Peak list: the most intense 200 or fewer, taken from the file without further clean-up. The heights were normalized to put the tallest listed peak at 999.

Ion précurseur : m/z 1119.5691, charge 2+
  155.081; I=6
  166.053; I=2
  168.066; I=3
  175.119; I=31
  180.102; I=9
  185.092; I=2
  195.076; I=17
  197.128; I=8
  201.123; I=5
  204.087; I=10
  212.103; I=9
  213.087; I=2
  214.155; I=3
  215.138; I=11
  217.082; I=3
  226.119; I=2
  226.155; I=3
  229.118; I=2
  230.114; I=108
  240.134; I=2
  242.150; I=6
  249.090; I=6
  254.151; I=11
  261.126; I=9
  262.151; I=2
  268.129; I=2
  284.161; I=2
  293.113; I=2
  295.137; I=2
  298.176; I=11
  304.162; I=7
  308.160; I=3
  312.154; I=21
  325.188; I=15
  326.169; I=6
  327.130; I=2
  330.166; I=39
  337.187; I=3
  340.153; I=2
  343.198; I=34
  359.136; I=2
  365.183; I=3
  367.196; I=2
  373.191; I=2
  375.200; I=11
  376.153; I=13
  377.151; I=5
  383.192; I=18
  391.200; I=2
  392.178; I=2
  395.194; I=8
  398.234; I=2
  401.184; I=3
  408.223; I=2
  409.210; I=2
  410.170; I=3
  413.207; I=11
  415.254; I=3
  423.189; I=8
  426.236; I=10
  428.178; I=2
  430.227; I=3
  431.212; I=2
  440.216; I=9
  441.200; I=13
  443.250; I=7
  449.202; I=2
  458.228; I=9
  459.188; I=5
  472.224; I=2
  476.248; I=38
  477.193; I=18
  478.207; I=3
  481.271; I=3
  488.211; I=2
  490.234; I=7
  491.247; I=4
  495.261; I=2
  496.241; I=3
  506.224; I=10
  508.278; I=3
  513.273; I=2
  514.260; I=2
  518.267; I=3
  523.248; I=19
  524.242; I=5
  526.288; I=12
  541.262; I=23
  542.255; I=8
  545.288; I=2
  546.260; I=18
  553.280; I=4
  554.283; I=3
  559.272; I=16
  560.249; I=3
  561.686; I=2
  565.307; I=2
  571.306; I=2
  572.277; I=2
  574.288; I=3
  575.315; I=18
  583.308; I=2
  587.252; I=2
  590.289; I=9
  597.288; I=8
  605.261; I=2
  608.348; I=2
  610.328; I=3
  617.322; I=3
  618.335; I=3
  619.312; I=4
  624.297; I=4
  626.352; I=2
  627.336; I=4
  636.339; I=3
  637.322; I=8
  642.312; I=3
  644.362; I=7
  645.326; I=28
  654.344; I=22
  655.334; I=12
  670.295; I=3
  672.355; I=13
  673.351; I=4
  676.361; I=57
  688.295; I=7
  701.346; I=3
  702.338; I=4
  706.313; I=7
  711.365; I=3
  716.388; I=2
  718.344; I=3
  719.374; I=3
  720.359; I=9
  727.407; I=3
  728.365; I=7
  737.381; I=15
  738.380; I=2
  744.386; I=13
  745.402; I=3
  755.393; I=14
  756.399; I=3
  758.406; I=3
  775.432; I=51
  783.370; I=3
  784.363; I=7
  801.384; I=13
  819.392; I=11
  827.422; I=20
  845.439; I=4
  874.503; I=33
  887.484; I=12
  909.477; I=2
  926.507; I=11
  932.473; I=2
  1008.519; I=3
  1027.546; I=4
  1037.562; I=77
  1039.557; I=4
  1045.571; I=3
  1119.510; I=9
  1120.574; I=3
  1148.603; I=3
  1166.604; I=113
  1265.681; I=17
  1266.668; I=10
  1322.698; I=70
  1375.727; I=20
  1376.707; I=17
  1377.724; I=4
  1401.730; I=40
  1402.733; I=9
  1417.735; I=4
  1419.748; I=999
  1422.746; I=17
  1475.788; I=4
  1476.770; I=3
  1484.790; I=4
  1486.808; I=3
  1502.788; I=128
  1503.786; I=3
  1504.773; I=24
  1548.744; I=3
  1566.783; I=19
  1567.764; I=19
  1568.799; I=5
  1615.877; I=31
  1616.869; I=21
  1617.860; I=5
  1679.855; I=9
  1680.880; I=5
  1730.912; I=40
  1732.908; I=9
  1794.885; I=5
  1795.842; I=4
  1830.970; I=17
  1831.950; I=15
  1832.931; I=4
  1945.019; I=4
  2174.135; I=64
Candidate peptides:
  TQLTDLM[Oxidation]PGVEYVVTVTAER, 99%
Calculated monoisotopic mass: 2237.1249 Da
Precursor mass error: -0.6 ppm
Backbone bonds with an ion: 18 of 19
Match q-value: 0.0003
Measured neutral mass: 2237.124 Da
Residues the ladder does not order: T1-Q2
Interpreted peaks:
ion	m/z
y1	175.119
y2	304.162
y3	375.200
y4	476.248
y5	575.315
y6	676.361
y7	775.432
y8	874.503
y9	1037.562
y10	1166.604
y11	1265.681
y12	1322.698
y13	1419.748
y14	1566.783
y15	1679.855
y16	1794.885
b2	230.114
b3	343.198
b5	559.272
b6	672.355
b7	819.392
y7-NH3	758.406
y10-H2O	1148.603
y13-H2O	1401.730
y14-CH4SO	1502.788
y15-CH4SO	1615.877
y17-CH4SO	1831.950
y18-CH4SO	1945.019
b2-H2O	212.103
b2-NH3	213.087
b3-H2O	325.188
b3-NH3	326.169
b4-H2O	426.236
b5-H2O	541.262
b6-H2O	654.344
b6-NH3	655.334
b7-CH4SO	755.393
b7-H2O	801.384
a6	644.362
int(PG)	155.081
int(LT-H2O)	197.128
int(VT)	201.123
int(QL-CO)	214.155
int(LT)	215.138
int(TD)	217.082
int(DL)	229.118
int(QL)	242.150
int(PGV)	254.151
int(LM[Oxidation])	261.126
int(EY)	293.113
int(LTD-H2O)	312.154
int(LTD)	330.166
int(DLM[Oxidation])	376.153
int(PGVE)	383.192
int(M[Oxidation]PGV)	401.184
int(LTDL)	443.250
int(GVEY)	449.202
int(QLTD)	458.228
int(VEYV)	491.247
int(PGVEY)	546.260
int(PGVEYV)	645.326
b7-CH4SO isotope	756.399
y13-H2O isotope	1402.733
y14-CH4SO isotope	1503.786
y15-CH4SO isotope	1616.869
y15-CH4SO 2nd isotope	1617.860

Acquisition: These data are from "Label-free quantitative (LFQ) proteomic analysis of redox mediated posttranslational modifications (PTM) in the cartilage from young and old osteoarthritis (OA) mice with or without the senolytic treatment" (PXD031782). The sample analysed here came from Mus musculus. Recorded for this sample: strain: C57BL/6; material: knee joint cartilage; health: osteoarthritis (anterior cruciate ligament transection). Protease for the digest: trypsin. Run on Q Exactive HF.